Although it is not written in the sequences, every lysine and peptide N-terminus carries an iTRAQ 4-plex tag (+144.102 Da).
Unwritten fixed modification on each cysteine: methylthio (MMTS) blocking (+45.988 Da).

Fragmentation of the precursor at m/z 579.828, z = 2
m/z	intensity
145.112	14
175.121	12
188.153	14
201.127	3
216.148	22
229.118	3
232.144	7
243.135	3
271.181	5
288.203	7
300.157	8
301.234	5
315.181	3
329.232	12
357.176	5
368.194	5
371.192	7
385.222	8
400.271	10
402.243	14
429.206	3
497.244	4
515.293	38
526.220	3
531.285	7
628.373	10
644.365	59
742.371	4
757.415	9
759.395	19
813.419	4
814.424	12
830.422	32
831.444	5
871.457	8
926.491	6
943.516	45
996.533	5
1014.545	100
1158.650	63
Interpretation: ALADIENLR (prob. 99%)
Modified residues: only the fixed ones; Formula: C47[13C]3H87N14[15N]O16; Theoretical neutral mass: 1157.6526 Da; Intensity explained: 70%; Bond coverage: 8 of 8; Taxon: Acidithiobacillus ferrooxidans; Measured neutral mass: 1157.641 Da
Peak labels:
145.112	14	?
175.121	12	y1
188.153	14	a1
201.127	3	?
216.148	22	b1
229.118	3	int(DI)
232.144	7	?
243.135	3	int(IE)
271.181	5	?
288.203	7	y2
300.157	8	?
301.234	5	a2
315.181	3	?
329.232	12	b2
357.176	5	int(IEN)
368.194	5	?
371.192	7	y6-H2O++
385.222	8	y3-NH3
400.271	10	b3
402.243	14	y3
429.206	3	?
497.244	4	?
515.293	38	b4
526.220	3	?
531.285	7	y4
628.373	10	b5
644.365	59	y5
742.371	4	y6-NH3
757.415	9	b6
759.395	19	y6
813.419	4	?
814.424	12	?
830.422	32	y7
831.444	5	?
871.457	8	b7
926.491	6	y8-NH3
943.516	45	y8
996.533	5	?
1014.545	100	?
1158.650	63	precursor

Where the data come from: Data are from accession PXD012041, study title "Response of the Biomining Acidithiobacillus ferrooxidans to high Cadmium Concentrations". This one is from Acidithiobacillus ferrooxidans ATCC 53993. Sample details: strain: ATCC 53993; material: cells; itraq mix: control (114), adapted to 100 mM CdSO4 (115), 60 min shock in 75 mM CdSO4 (116). Proteins were subjected to digestion with trypsin. Spectrometer: TripleTOF 5600.